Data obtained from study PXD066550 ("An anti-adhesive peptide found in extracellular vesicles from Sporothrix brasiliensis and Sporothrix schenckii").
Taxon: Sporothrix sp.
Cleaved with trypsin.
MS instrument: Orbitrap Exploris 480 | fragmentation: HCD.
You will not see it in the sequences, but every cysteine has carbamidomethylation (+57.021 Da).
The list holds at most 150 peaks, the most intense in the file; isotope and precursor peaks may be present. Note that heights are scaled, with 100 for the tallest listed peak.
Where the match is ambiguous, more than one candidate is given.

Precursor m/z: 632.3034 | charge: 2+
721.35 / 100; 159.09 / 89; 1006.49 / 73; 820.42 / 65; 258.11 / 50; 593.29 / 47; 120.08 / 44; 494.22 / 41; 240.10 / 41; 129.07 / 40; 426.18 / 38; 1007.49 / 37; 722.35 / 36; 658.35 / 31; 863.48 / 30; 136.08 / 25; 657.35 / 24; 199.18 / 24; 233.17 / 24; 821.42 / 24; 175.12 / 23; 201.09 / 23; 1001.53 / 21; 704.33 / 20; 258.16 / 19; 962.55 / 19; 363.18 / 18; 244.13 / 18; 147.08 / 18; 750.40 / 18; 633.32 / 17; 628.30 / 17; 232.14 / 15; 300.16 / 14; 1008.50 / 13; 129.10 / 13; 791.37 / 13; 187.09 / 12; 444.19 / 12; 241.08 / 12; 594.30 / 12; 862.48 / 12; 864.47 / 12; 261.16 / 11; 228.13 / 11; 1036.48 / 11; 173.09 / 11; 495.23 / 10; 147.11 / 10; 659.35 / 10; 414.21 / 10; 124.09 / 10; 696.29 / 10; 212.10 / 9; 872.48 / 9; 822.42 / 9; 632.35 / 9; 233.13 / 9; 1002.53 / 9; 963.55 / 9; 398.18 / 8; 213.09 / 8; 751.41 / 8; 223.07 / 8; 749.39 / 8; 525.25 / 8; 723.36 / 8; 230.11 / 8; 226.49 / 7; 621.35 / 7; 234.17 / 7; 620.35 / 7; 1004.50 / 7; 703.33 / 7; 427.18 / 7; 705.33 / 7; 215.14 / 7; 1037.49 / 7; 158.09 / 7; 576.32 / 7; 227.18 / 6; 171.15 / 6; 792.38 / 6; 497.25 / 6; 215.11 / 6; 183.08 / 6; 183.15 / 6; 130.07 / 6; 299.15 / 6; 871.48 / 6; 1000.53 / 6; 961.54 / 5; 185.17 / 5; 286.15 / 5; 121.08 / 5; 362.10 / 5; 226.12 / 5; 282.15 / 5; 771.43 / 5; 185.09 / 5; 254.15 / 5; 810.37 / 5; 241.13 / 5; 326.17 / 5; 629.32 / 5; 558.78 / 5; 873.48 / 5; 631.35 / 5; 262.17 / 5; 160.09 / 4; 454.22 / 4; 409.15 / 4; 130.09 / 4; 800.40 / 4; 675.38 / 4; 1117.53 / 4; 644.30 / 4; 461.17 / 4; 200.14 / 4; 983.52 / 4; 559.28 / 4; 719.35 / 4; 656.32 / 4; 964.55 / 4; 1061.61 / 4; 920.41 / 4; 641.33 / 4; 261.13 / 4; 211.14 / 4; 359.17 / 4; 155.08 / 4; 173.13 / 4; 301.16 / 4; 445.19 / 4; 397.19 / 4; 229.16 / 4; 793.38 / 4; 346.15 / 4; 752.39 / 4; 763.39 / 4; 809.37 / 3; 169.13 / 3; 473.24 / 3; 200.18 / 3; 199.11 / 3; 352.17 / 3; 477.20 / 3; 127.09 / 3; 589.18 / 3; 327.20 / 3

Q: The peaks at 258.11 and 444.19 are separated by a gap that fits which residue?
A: The step is 186.08; tryptophan (W) has residue mass 186.08 and matches it.

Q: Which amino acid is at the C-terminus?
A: Arginine (R)

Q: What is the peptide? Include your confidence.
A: EQWVQVMMGR - 0.99

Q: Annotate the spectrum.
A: {"721.35": "y6", "159.09": "imm. W", "1006.49": "y8", "820.42": "y7", "258.11": "b2", "593.29": "y5", "494.22": "y4", "240.10": "b2-H2O", "426.18": "b3-H2O", "1007.49": "y8 13C", "722.35": "y6 13C", "821.42": "y7 13C", "175.12": "y1", "704.33": "y6-NH3", "258.16": "internal WV-CO", "363.18": "y3", "232.14": "y2", "1008.50": "y8 13C2", "444.19": "b3", "241.08": "b2-NH3", "594.30": "y5 13C", "228.13": "internal VQ", "495.23": "y4 13C", "414.21": "internal QWV", "822.42": "y7 13C2", "525.25": "b4-H2O", "723.36": "y6 13C2", "230.11": "a2", "705.33": "y6-NH3 13C", "158.09": "y1-NH3", "215.11": "y2-NH3", "286.15": "internal WV", "160.09": "imm. W 13C", "1117.53": "y9-NH3", "200.14": "internal VQ-CO", "359.17": "internal QVM", "445.19": "b3 13C", "346.15": "y3-NH3", "477.20": "y4-NH3", "327.20": "internal VQV"}
Apparently also in the isolation window: EAVVLEANFLR, 2+, precursor 630.85. Ions: b2 201.09, b3 300.16, y5 620.35, y6 749.39, y7 862.48